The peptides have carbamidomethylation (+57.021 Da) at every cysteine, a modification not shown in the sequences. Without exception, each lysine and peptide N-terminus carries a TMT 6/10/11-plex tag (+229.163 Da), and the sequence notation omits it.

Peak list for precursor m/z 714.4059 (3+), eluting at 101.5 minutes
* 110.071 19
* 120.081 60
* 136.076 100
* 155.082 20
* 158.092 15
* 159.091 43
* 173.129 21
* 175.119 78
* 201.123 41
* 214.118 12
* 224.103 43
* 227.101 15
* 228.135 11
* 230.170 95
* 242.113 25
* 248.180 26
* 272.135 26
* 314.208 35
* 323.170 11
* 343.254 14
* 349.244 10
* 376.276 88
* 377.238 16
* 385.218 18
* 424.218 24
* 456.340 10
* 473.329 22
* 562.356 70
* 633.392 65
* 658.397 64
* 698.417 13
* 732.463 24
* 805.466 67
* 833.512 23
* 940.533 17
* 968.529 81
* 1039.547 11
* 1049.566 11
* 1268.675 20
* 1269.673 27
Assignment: LISDFYPGSVTVAWK
How sure: near certain
Modifications: only the fixed ones; Precursor mass error: -0.7 ppm; Intensity explained: 70%; Backbone bonds with an ion: 10 of 14; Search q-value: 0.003; Precursor neutral mass: 2140.196 Da; Cleavage: one end was not made by the enzyme; Order not fixed by the main ion series: S3-D4, P7-V10
Fragment matches: [(136.08, "imm Y"), (230.17, "tag ion"), (376.28, "y1"), (968.53, "b6"), (562.36, "y2"), (805.47, "b5"), (633.39, "y3"), (658.40, "b4"), (120.08, "imm F"), (159.09, "imm W"), (224.10, "PGS-H2O internal"), (201.12, "IS internal"), (242.11, "PGS internal"), (732.46, "y4"), (833.51, "y5"), (173.13, "IS-CO internal"), (155.08, "PG internal"), (940.53, "a6"), (343.25, "b1"), (456.34, "b2")]

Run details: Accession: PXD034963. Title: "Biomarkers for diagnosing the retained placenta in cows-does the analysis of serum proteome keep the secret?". Source species: Bos taurus. Conditions of this sample: material: serum; time: 12-24 h after calving; mixed groups: retained placenta and physiologic puerperium samples plus pooled internal standard. Cleaved with trypsin. Instrument used: Q Exactive.